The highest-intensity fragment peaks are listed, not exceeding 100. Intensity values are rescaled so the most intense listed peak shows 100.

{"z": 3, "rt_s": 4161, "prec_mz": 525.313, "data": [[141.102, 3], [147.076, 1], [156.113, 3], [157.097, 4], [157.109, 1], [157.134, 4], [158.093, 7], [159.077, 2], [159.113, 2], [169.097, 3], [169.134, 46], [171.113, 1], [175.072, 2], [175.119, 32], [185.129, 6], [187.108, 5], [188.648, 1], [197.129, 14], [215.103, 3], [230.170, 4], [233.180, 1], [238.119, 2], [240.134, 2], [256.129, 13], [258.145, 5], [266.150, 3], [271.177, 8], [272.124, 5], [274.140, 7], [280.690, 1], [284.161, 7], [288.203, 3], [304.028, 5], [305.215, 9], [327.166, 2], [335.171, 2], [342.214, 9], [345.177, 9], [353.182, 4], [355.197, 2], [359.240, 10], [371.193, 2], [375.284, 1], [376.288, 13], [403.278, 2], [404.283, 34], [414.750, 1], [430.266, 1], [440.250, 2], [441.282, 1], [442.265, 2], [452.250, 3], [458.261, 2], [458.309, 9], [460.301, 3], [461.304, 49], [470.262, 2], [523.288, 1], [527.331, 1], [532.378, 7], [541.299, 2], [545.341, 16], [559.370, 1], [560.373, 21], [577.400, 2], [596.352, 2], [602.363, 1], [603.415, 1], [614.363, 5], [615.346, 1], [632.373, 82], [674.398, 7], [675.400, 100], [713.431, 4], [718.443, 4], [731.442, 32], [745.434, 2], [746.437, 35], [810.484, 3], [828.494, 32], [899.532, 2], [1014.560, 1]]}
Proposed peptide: [TMTpro]-VGVDAPVSSVALR
Reliability: 99%
Explained intensity: 92%; Bonds covered: 12 of 12; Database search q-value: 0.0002; Protein: Regucalcin (Rgn, Q03336); Precursor neutral mass: 1572.917 Da
Annotation: 141.102 internal AP-CO | 147.076 internal SS-CO | 157.097 internal GV | 157.109 y1-H2O | 157.134 internal AL-CO | 158.093 y1-NH3 | 159.113 internal VS-CO | 169.097 internal AP | 169.134 internal PV-CO | 171.113 internal VA | 175.072 internal SS | 175.119 y1 | 185.129 internal AL | 187.108 internal VS | 197.129 internal PV | 215.103 internal VD | 240.134 internal SVA-H2O | 256.129 internal VSS-H2O | 258.145 internal SVA | 266.150 internal PVS-H2O | 271.177 y2-NH3 | 272.124 internal GVD | 274.140 internal VSS | 284.161 internal PVS | 288.203 y2 | 305.215 whole tag | 342.214 y3-NH3 | 345.177 internal SSVA | 355.197 internal APVS | 359.240 y3 | 371.193 internal PVSS | 376.288 a1 | 404.283 b1 | 414.750 y8++ | 441.282 y4-NH3 | 458.309 y4 | 461.304 b2 | 470.262 internal PVSSV | 527.331 y5-H2O | 532.378 a3 | 541.299 internal PVSSVA | 545.341 y5 | 560.373 b3 | 614.363 y6-H2O | 615.346 y6-NH3 | 632.373 y6 | 675.400 b4 | 713.431 y7-H2O | 718.443 a5 | 731.442 y7 | 746.437 b5 | 810.484 y8-H2O | 828.494 y8 | 899.532 y9 | 1014.560 y10

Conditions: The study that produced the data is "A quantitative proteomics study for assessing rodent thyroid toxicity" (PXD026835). The sample material stems from Rattus norvegicus. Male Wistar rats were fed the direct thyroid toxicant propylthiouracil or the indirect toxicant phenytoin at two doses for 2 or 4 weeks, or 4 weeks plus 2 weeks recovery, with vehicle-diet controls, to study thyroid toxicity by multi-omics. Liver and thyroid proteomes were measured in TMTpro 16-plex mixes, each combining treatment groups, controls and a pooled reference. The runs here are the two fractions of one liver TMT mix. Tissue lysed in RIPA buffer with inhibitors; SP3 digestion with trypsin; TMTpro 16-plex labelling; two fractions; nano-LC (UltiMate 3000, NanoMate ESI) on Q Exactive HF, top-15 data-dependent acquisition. Digested with trypsin. Setup: Q Exactive HF, HCD.